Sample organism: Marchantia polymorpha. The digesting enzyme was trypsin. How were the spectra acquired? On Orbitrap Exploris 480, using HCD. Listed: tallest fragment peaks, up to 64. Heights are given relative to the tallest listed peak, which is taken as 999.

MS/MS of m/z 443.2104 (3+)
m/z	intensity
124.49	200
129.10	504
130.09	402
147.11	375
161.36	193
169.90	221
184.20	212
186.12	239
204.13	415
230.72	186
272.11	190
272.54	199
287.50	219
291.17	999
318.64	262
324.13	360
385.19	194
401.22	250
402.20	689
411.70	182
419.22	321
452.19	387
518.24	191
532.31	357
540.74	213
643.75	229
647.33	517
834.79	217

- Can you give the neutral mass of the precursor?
  1326.609 Da, where the mass equals 3 times (m/z − 1.00728).

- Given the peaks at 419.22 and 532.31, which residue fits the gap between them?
  The gap is 113.09, which matches leucine or isoleucine (L/I), residue mass 113.08.

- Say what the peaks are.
  147.11 (y1+ +K), 204.13 (y2+ +G), 291.17 (y3+ +S), 419.22 (y4+ +Q), 532.31 (y5+ +L), 647.33 (y6+ +D), 324.13 (b3+ +GEH), 452.19 (b4+ +Q), 129.10 (y1-H2O+), 130.09 (y1-NH3+), 186.12 (y2-H2O+), 401.22 (y4-H2O+), 402.20 (y4-NH3+)

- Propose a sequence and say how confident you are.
  GEHQQTDLQSGK (prob. 99%)